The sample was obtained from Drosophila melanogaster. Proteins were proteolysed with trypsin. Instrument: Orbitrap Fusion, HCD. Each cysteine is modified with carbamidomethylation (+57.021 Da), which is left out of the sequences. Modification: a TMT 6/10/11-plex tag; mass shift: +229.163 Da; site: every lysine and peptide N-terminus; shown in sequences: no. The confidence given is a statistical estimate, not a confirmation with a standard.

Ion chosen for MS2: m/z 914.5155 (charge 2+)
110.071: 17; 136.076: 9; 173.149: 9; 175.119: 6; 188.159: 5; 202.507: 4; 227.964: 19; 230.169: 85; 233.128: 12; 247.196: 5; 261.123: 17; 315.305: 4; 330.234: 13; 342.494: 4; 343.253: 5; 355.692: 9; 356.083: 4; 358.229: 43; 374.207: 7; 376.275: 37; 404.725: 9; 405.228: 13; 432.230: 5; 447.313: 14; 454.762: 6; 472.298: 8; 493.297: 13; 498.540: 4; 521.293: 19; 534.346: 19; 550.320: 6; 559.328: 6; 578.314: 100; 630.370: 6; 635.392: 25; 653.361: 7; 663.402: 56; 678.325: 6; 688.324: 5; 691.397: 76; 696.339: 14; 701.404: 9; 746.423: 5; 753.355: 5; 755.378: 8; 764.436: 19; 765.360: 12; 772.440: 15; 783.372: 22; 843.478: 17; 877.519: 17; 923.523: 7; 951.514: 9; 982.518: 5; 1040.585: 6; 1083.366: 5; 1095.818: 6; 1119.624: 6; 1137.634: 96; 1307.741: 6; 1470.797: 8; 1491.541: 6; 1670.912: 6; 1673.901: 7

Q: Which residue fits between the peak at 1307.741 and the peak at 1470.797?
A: For a gap of 163.056, the match is tyrosine (Y), with residue mass 163.063.

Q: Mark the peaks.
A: 376.275 -> y1, 447.313 -> y2, 534.346 -> y3, 635.392 -> y4, 764.436 -> y5, 877.519 -> y6, 1040.585 -> y7, 1137.634 -> y8, 1307.741 -> y10, 1470.797 -> y11, 358.229 -> b1, 521.293 -> b2, 578.314 -> b3, 691.397 -> b4, 951.514 -> b6, 746.423 -> y5-H2O, 1119.624 -> y8-H2O, 330.234 -> a1, 493.297 -> a2, 550.320 -> a3, 663.402 -> a4, 923.523 -> a6, 233.128 -> internal PY-CO, 261.123 -> internal PY, 374.207 -> internal IPY, 136.076 -> Y immonium, 230.169 -> intact tag

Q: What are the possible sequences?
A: QYGIPYIETSAK (99%)

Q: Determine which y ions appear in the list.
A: y1, y2, y3, y4, y5, y6, y7, y8, y10 and y11.

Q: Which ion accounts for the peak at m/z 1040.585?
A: m/z 1040.585: y7, the last 7 residues (YIETSAK), charge 1+.

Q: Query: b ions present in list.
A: b1, b2, b3, b4 and b6.